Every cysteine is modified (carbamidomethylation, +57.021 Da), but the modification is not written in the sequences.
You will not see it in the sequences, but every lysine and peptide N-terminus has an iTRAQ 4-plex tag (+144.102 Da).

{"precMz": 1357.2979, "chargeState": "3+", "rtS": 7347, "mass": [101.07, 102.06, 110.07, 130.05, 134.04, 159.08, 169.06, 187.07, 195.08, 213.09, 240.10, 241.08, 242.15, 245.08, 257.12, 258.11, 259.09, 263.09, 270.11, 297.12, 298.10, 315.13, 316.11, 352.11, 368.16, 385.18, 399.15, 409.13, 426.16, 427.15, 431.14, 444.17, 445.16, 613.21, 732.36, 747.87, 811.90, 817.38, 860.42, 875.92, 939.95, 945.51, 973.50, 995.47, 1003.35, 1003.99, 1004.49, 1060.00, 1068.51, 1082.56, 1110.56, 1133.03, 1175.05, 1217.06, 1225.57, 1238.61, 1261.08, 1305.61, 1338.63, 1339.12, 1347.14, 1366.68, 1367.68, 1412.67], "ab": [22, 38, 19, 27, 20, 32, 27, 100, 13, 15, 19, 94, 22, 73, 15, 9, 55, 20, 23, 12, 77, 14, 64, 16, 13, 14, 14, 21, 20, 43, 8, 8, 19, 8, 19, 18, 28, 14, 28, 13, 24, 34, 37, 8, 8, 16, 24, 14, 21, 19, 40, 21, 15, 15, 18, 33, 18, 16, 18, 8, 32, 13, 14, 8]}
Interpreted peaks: {"134.04": "y1 +D", "263.09": "y2 +E", "732.36": "b5", "860.42": "b6 +Q", "973.50": "b7 +L", "1110.56": "b8 +H", "1238.61": "b9 +Q", "1366.68": "b10 +Q", "747.87": "b11++ +Q", "811.90": "b12++ +Q", "875.92": "b13++ +Q", "939.95": "b14++ +Q", "1003.99": "b15++ +Q", "1068.51": "b16++ +E", "1133.03": "b17++ +E", "245.08": "y2-H2O", "431.14": "y4-H2O", "1003.35": "y9-H2O", "995.47": "b15-NH3++", "1060.00": "b16-NH3++", "1175.05": "b18-NH3++", "1225.57": "b19-NH3++", "1261.08": "b20-NH3++", "1347.14": "b22-NH3++", "945.51": "a7", "1082.56": "a8", "297.12": "internal-QGE-H2O", "298.10": "internal-GEE-H2O", "315.13": "internal-QGE", "316.11": "internal-GEE", "385.18": "internal-QQQ", "444.17": "internal-QGEE", "445.16": "internal-GEEE", "101.07": "imm(Q)", "102.06": "imm(E)", "110.07": "imm(H)", "1004.49": "b15++ 13C", "1367.68": "b10 13C"}
Call: RAACEQLHQQQQQQQEETTAATLLLQGEEEGEED (prob. 90%)
Chemical formula: C162[13C]3H265N50[15N]O67S
Theoretical neutral mass: 4068.8689 Da
Mass error: +0.7 ppm
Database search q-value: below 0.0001
Species: Mus musculus
Neutral mass: 4068.872 Da

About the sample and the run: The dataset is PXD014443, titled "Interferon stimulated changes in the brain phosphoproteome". The specimen is from Mus musculus. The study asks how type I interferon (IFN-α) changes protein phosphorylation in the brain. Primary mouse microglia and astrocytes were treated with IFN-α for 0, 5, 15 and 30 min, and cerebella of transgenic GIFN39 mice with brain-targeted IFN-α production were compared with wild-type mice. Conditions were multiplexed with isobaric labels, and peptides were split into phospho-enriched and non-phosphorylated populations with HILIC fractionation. The proteins were cleaved with trypsin. Recorded on Q Exactive.